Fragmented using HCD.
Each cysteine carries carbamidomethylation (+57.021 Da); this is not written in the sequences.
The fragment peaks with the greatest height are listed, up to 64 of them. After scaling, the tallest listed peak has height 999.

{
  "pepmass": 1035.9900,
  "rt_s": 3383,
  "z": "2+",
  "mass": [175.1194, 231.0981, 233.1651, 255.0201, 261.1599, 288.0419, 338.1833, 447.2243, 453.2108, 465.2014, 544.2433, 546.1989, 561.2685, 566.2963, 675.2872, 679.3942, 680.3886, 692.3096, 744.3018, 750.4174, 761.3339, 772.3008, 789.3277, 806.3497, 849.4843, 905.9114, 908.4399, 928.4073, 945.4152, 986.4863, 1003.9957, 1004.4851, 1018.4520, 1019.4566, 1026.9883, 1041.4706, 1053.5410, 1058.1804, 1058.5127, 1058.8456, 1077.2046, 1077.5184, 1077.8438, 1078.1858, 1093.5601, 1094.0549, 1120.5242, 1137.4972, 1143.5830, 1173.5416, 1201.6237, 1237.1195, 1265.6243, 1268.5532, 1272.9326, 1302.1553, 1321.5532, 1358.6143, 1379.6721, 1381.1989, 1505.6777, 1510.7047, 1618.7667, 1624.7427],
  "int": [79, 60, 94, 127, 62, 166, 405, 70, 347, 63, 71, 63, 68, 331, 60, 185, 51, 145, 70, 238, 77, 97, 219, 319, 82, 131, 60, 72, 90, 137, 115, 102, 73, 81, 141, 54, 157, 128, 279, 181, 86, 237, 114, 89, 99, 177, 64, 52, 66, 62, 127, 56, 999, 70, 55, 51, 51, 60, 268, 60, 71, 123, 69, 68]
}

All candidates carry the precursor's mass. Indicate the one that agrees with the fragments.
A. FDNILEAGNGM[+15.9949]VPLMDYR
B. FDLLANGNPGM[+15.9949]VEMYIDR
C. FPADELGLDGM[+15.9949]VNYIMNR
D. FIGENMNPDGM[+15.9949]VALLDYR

The answer is D, FIGENMNPDGM[+15.9949]VALLDYR.

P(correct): 0.99
Peaks accounted for: [(175.1194, "y(1)+ +R"), (338.1833, "y(2)+ +Y"), (453.2108, "y(3)+ +D"), (566.2963, "y(4)+ +L"), (750.4174, "y(6)+ +AL"), (849.4843, "y(7)+ +V"), (1053.5410, "y(9)+ +GM[+15.9949]"), (1265.6243, "y(11)+ +PD"), (1379.6721, "y(12)+ +N"), (1510.7047, "y(13)+ +M"), (1624.7427, "y(14)+ +N"), (905.9114, "y(16)++ +GE"), (261.1599, "b(2)+ +FI"), (447.2243, "b(4)+ +GE"), (561.2685, "b(5)+ +N"), (692.3096, "b(6)+ +M"), (806.3497, "b(7)+ +N"), (1321.5532, "b(12)+"), (1505.6777, "b(14)+ +AL"), (1618.7667, "b(15)+ +L"), (1201.6237, "y(11)-CH4SO+"), (544.2433, "b(5)-NH3+"), (675.2872, "b(6)-NH3+"), (789.3277, "b(7)-NH3+"), (233.1651, "a(2)+"), (1026.9883, "precursor-H2O++")]